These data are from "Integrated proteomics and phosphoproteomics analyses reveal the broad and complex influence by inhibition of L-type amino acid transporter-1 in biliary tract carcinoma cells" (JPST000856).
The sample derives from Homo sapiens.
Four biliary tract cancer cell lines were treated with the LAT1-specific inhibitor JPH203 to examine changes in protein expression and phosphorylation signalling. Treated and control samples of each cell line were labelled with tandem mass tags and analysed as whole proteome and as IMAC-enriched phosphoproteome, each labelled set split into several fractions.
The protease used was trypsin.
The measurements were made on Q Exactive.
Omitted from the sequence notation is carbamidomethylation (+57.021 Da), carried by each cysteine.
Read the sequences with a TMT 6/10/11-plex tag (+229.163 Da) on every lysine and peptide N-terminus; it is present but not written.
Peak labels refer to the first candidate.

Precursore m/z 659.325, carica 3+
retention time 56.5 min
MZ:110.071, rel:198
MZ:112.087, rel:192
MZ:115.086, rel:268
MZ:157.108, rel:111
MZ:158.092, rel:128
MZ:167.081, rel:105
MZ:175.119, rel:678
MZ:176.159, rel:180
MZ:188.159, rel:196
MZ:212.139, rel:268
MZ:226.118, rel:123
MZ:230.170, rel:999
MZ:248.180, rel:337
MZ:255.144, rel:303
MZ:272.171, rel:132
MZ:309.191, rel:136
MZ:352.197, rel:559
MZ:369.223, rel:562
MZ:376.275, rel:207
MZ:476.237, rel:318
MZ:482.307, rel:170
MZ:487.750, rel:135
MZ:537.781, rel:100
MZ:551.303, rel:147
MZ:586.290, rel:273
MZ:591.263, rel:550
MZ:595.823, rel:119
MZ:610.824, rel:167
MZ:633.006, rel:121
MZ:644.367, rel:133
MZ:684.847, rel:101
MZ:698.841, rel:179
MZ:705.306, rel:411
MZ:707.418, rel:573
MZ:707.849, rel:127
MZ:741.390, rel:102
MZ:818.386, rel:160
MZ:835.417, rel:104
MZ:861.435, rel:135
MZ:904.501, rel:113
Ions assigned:
ion	m/z
y1	175.119
y2	272.171
y3	369.223
y4	482.307
y6	707.418
b2	476.237
b3	591.263
b4	705.306
b5	818.386
b6++	487.750
y1-H2O	157.108
y1-NH3	158.092
y2-NH3	255.144
y3-NH3	352.197
y8-H3PO4	904.501
y11-H3PO4++	644.367
y11-NH3++	684.847
b8-H3PO4++	586.290
b10-H3PO4++	698.841
internal-PQ	226.118
imm(R-NH3)	112.087
cleaved tag	230.170
ID: MDDNLRQS(ph)PQLPPR
Match confidence: almost certain
Modified residues: phosphorylation on S8
Intensity explained: 70%
Protein: Metaxin-3 (MTX3, Q5HYI7)
Location: 277-290
Neutral mass: 1974.953 Da
Order not fixed by the main ion series: M1-D2, Q7-S8, P9-Q10